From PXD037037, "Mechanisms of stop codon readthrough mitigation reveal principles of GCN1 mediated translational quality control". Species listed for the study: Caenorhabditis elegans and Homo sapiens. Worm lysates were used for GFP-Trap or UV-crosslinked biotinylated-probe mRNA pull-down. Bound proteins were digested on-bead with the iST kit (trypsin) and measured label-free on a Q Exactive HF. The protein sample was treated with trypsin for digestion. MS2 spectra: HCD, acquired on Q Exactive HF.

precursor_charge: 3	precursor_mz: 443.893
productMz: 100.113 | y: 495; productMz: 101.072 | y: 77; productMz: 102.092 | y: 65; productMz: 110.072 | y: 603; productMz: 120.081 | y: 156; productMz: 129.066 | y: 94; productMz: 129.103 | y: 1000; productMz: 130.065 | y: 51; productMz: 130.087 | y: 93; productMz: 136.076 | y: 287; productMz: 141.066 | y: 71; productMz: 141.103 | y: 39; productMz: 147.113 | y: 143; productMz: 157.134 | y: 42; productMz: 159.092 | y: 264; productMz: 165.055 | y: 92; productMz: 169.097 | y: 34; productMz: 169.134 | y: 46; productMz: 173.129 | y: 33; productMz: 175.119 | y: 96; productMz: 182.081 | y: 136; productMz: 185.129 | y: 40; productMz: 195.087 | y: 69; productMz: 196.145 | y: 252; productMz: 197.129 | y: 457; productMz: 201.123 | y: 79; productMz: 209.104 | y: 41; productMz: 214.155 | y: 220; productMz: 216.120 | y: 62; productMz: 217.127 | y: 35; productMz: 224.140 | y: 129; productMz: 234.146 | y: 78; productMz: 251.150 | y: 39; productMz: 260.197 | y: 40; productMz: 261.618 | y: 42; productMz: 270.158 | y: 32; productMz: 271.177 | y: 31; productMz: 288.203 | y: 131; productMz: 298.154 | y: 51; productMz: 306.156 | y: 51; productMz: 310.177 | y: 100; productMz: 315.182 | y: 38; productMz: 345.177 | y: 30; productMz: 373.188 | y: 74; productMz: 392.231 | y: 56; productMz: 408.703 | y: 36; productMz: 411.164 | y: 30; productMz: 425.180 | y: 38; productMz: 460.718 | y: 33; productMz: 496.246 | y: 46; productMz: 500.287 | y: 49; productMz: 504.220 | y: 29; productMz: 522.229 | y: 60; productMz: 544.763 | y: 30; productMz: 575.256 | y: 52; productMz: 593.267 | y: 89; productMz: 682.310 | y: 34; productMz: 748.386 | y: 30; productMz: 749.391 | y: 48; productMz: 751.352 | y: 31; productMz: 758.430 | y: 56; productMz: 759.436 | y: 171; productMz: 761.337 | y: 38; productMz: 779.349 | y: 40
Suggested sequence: QLPAHTDAWKY
Posterior probability: 99%
Modified residues: none | Theoretical neutral mass: 1328.6513 Da | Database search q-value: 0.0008 | Organism: Caenorhabditis elegans | Measured neutral mass: 1328.657 Da | Residues whose order the peaks leave open: Q1-L2, P3-A4, H5-W9
Annotated peaks: {"a1": 101.072, "immonium H": 110.072, "immonium Y": 136.076, "immonium W": 159.092, "y1": 182.081, "a2": 214.155, "b2-H2O": 224.140, "PAH internal": 306.156, "y2": 310.177, "b7-H2O++": 373.188, "b4-H2O": 392.231, "b8-H2O++": 408.703, "AHTD internal": 425.180, "y7++": 460.718, "PAHTD internal": 522.229, "y9++": 544.763, "PAHTDA internal": 593.267}